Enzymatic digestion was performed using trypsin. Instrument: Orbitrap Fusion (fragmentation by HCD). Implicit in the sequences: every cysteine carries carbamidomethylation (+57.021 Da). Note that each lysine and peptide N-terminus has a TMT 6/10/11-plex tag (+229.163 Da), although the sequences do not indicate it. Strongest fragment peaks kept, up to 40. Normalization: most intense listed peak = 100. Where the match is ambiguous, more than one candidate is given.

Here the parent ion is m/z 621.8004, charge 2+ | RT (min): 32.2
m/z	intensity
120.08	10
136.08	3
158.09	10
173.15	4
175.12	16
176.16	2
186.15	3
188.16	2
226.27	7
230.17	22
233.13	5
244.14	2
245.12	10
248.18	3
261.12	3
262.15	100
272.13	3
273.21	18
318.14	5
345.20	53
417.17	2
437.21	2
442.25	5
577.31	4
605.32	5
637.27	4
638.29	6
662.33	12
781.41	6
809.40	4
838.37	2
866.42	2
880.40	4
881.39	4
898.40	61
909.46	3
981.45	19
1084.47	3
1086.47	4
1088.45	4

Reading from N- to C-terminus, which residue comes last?
Arginine [R].

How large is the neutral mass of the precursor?
The expression (m/z − 1.00728) × 2 evaluates to 1241.586 Da.

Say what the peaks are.
175.12 = y_1 +R, 262.15 = y_2 +S, 638.29 = y_6, 898.40 = y_8 +PY, 345.20 = b_1 +D, 442.25 = b_2 +P, 605.32 = b_3 +Y, 662.33 = b_4 +G, 809.40 = b_5 +F, 866.42 = b_6 +G, 981.45 = b_7 +D, 158.09 = y_1-NH3, 244.14 = y_2-H2O, 245.12 = y_2-NH3, 417.17 = y_4-NH3, 577.31 = a_3, 781.41 = a_5, 233.13 = internal PY-CO, 261.12 = internal PY, 318.14 = internal PYG, 120.08 = imm. F, 136.08 = imm. Y, 230.17 = tag ion

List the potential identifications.
1) DPYGFGDSR	99%